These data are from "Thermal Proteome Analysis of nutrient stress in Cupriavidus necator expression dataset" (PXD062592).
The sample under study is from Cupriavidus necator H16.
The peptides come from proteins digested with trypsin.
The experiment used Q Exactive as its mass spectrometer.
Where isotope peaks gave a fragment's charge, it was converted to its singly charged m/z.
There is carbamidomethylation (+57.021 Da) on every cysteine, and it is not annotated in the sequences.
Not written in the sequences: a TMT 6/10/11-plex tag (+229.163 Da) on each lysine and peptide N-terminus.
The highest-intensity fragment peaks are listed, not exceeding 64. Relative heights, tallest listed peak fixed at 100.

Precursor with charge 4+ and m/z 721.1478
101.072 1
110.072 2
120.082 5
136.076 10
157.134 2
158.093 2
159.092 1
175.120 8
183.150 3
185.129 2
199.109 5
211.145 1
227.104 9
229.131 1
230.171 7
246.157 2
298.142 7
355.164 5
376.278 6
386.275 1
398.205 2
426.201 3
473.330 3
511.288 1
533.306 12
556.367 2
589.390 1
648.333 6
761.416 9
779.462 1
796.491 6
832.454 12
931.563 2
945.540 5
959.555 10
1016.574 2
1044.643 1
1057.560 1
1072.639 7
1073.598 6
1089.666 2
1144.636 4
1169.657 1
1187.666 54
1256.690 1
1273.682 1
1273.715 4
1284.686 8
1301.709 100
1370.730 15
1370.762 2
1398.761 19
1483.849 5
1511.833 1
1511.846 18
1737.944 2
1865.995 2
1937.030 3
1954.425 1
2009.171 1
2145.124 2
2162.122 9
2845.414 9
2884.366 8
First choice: RPALEYLDNPLPEAGALALDSSLAR (prob. 0.99)
PTMs: only the fixed ones
Formula: C125[13C]4H210N33[15N]O40
Error: +2.5 ppm
Intensity explained: 86%
Bonds covered: 19 of 24
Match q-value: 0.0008
Protein: CDP-glucose 4,6-dehydratase (rfbG, Q0K7P9)
Taxon: Cupriavidus necator
Observed mass: 2880.562 Da
Residues the ladder does not order: P2-E5, S21-L23
Explained peaks: 175.120 [y1], 246.157 [y2], 533.306 [y5], 648.333 [y6], 761.416 [y7], 832.454 [y8], 945.540 [y9], 1016.574 [y10], 1073.598 [y11], 1144.636 [y12], 1273.682 [y13], 1370.730 [y14], 386.275 [b1], 796.491 [b5], 959.555 [b6], 1072.639 [b7], 1187.666 [b8], 1301.709 [b9], 1398.761 [b10], 1511.846 [b11], 1737.944 [b13], 1865.995 [b15], 1937.030 [b16], 158.093 [y1-NH3], 229.131 [y2-NH3], 779.462 [b5-NH3], 1169.657 [b8-H2O], 1284.686 [b9-NH3], 931.563 [a6], 1044.643 [a7], 1273.715 [a9], 1370.762 [a10], 1483.849 [a11], 157.134 [int(AL-CO)], 183.150 [int(PL-CO)], 185.129 [int(AL)], 199.109 [int(PE-CO)], 211.145 [int(PL)], 227.104 [int(PE)], 298.142 [int(PEA)], 355.164 [int(PEAG)], 426.201 [int(PEAGA)], 136.076 [imm(Y)], 230.171 [cleaved tag]